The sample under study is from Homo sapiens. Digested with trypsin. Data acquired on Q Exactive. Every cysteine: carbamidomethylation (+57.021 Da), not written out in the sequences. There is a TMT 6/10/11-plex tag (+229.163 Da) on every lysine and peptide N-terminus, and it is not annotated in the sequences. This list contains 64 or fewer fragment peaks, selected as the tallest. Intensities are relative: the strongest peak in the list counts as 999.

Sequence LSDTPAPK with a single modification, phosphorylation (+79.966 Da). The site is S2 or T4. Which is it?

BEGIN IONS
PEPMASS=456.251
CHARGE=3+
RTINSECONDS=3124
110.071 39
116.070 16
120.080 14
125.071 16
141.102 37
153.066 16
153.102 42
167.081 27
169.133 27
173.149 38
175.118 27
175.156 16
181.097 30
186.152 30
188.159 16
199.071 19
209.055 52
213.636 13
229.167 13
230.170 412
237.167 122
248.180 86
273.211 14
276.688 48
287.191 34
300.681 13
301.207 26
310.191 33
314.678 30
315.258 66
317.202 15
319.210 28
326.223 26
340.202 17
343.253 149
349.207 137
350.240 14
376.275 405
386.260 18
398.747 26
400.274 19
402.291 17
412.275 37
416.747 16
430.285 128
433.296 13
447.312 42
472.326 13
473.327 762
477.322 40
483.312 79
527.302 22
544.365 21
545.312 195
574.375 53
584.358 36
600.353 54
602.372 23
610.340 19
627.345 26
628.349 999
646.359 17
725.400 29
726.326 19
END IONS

Modified at T4: LSDT(+79.97)PAPK. Compatible with b(2) at 430.285 and b(3) at 545.312: T4. Not compatible: S2.

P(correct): 0.99
Assigned peaks: b(4)-H3PO4 628.349; y(2) 473.327; tag ion 230.170; y(1) 376.275; b(3) 545.312; b(1) 343.253; b(2) 430.285; y(2) 2+ 237.167; a(1) 315.258; b(2)-H2O 412.275; b(5)-H3PO4 725.400; b(3)-H2O 527.302; y(3) 544.365; b(4) 726.326; a(2) 402.291